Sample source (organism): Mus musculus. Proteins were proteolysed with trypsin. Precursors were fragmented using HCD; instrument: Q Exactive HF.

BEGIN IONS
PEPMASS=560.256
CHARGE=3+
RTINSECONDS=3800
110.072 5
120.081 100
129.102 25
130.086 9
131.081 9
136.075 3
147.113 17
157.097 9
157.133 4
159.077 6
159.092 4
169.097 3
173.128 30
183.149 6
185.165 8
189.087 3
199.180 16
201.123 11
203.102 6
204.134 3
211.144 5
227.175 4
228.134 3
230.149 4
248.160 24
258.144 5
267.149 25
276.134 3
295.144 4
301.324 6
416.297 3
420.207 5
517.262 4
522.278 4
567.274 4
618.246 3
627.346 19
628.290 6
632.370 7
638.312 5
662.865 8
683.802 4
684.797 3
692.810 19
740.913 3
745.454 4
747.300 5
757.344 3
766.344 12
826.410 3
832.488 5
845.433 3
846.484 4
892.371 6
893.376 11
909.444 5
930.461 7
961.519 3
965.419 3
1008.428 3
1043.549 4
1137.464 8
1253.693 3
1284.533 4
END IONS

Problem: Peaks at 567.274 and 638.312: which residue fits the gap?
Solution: Gap 71.038: alanine (A), residue mass 71.037.

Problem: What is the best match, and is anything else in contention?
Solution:
  FFETRMNDAFGDTK: 0.99

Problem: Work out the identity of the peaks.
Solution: imm(F) = 120.081, y1-H2O = 129.102, y1-NH3 = 130.086, y1 = 147.113, y2-H2O = 230.149, y2 = 248.160, a2 = 267.149, internal AFG = 276.134, b2 = 295.144, y4 = 420.207, y5 = 567.274, y11 2+ = 628.290, y6 = 638.312, y12-H2O 2+ = 683.802, y12 2+ = 692.810, y13-H2O 2+ = 757.344, y13 2+ = 766.344

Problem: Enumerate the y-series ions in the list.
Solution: y1, y2, y4, y5, y6, y11, y12 and y13.